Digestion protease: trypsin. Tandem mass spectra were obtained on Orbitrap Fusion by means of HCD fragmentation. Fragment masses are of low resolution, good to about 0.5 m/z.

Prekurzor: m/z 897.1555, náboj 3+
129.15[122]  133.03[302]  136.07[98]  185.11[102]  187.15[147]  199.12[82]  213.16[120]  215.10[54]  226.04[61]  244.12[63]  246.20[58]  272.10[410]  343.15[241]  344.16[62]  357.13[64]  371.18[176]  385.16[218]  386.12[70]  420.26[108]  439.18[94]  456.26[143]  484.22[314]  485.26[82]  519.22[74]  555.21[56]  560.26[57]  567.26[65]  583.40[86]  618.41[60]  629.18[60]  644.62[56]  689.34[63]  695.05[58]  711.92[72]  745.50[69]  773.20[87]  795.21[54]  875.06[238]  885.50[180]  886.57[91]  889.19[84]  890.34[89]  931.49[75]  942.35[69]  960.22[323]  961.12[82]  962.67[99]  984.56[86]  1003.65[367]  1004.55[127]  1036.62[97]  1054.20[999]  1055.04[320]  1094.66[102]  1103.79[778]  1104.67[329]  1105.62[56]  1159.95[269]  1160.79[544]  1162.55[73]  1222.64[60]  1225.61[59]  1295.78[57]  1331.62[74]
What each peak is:
246.20,y2
420.26,y4
519.22,y5
618.41,y6
689.34,y7
885.50,y9
1331.62,y13
875.06,y17++
931.49,y18++
960.22,y19++
1003.65,y20++
1054.20,y21++
1103.79,y22++
1159.95,y23++
1295.78,y26++
272.10,b3
371.18,b4
484.22,b5
583.40,b6
1036.62,b21++
1222.64,b25++
1094.66,y22-H2O++
244.12,a3
343.15,a4
456.26,a5
129.15,a2 or y1-H2O
136.07,immonium Y
485.26,b5 isotope
886.57,y9 isotope
Possible sequences: {"VGDVLVTSGLGGRFPEGYPVAVVSSVK": "very high, 99%"}
PTMs: none; Monoisotopic mass: 2688.4487 Da; Explained intensity: 59%; Measured neutral mass: 2688.445 Da